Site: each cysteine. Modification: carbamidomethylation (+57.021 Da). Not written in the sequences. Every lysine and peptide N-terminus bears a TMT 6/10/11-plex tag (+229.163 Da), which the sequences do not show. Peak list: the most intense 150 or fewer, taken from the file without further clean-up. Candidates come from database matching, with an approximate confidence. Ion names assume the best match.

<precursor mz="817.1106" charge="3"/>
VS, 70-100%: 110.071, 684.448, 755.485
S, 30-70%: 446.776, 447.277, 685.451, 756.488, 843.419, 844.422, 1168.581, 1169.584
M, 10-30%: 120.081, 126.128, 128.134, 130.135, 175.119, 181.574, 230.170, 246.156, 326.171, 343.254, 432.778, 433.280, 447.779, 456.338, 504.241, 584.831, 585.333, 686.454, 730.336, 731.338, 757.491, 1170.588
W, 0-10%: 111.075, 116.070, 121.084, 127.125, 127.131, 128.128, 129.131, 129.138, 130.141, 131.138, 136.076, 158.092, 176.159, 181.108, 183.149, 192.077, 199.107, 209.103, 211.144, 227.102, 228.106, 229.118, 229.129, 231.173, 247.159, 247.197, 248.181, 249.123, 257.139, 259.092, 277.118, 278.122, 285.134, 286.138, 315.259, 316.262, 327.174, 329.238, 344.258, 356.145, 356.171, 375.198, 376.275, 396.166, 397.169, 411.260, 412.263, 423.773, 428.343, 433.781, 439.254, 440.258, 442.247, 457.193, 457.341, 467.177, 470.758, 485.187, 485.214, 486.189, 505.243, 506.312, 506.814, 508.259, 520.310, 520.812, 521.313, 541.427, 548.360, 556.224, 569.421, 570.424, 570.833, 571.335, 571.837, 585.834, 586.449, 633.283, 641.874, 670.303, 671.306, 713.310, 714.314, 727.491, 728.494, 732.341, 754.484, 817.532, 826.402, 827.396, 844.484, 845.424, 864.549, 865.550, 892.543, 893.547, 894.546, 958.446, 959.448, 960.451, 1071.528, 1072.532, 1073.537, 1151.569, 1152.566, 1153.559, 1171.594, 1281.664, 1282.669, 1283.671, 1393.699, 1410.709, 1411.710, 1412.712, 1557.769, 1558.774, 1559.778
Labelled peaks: [(175.119, "y1+ +R"), (246.156, "y2+ +A"), (375.198, "y3+ +E"), (504.241, "y4+ +E"), (633.283, "y5+ +E"), (730.336, "y6+ +P"), (843.419, "y7+ +I"), (958.446, "y8+ +D"), (1071.528, "y9+ +L"), (1168.581, "y10+ +P"), (1281.664, "y11+ +L"), (1410.709, "y12+ +E"), (1557.769, "y13+ +F"), (343.254, "b1+ +I"), (456.338, "b2+ +L"), (569.421, "b3+ +L"), (684.448, "b4+ +D"), (755.485, "b5+ +A"), (892.543, "b6+ +H"), (446.776, "b6++"), (520.310, "b7++ +F"), (584.831, "b8++ +E"), (158.092, "y1-NH3+"), (229.129, "y2-NH3+"), (713.310, "y6-NH3+"), (315.259, "a1+"), (428.343, "a2+"), (541.427, "a3+"), (727.491, "a5+"), (864.549, "a6+"), (181.108, "internal-AH-CO"), (183.149, "internal-LP-CO"), (199.107, "internal-PE-CO"), (209.103, "internal-AH"), (211.144, "internal-LP"), (227.102, "internal-PE"), (229.118, "internal-LD"), (249.123, "internal-FE-CO"), (257.139, "internal-HF-CO"), (259.092, "internal-EE"), (277.118, "internal-FE"), (285.134, "internal-HF"), (326.171, "internal-PLD"), (356.145, "internal-PEE"), (356.171, "internal-AHF"), (439.254, "internal-LPLD"), (485.187, "internal-PEEE"), (485.214, "internal-AHFE"), (556.224, "internal-PEEEA"), (110.071, "immonium H"), (120.081, "immonium F"), (230.170, "cleaved tag"), (126.128, "tag reporter"), (127.125, "tag reporter"), (127.131, "tag reporter"), (128.128, "tag reporter"), (128.134, "tag reporter"), (129.131, "tag reporter"), (129.138, "tag reporter"), (130.135, "tag reporter"), (130.141, "tag reporter"), (131.138, "tag reporter"), (111.075, "immonium H M+1"), (121.084, "immonium F M+1"), (228.106, "internal-PE M+1"), (231.173, "cleaved tag M+1"), (247.159, "y2+ M+1"), (278.122, "internal-FE M+1"), (286.138, "internal-HF M+1"), (316.262, "a1+ M+1"), (327.174, "internal-PLD M+1"), (344.258, "b1+ M+1"), (440.258, "internal-LPLD M+1"), (447.277, "b6++ M+1"), (447.779, "b6++ M+2"), (457.341, "b2+ M+1"), (486.189, "internal-PEEE M+1"), (505.243, "y4+ M+1"), (520.812, "b7++ M+1"), (521.313, "b7++ M+2"), (570.424, "b3+ M+1"), (685.451, "b4+ M+1"), (686.454, "b4+ M+2"), (714.314, "y6-NH3+ M+1"), (728.494, "a5+ M+1"), (731.338, "y6+ M+1"), (732.341, "y6+ M+2"), (756.488, "b5+ M+1"), (757.491, "b5+ M+2"), (844.422, "y7+ M+1"), (845.424, "y7+ M+2"), (865.550, "a6+ M+1"), (893.547, "b6+ M+1"), (894.546, "b6+ M+2"), (959.448, "y8+ M+1"), (960.451, "y8+ M+2"), (1169.584, "y10+ M+1"), (1170.588, "y10+ M+2"), (1171.594, "y10+ M+3")]
Top candidate: ILLDAHFELPLDIPEEEAR (0.99)
Molecular formula: C109[13C]4H178N25[15N]O34
Monoisotopic mass: 2448.3103 Da
Precursor mass error: -0.1 ppm
Cleavages seen: 18 of 18
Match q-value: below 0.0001
Protein match: Protein unc-13 homolog A (Unc13a, Q4KUS2)
Protein positions: 121-139
Neutral mass: 2448.310 Da
Order taken from the database: none

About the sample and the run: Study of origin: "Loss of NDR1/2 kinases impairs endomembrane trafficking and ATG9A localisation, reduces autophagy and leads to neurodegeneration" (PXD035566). The analysed material came from Mus musculus. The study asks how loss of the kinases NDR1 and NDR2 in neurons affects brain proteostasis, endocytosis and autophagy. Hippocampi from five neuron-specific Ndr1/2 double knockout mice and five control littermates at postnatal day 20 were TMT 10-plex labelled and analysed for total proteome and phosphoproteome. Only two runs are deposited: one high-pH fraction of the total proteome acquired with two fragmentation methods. Sample details: strain: C57BL/6J background; material: hippocampus; time: postnatal day 20; extract: total proteome (phospho-enrichment flow-through), high-pH reversed-phase fraction; tmt mix: 5 control and 5 Ndr1/2 double knockout hippocampi; fraction: high-pH fraction 4. Proteolysis: trypsin. MS2 spectra: HCD, acquired on Orbitrap Eclipse.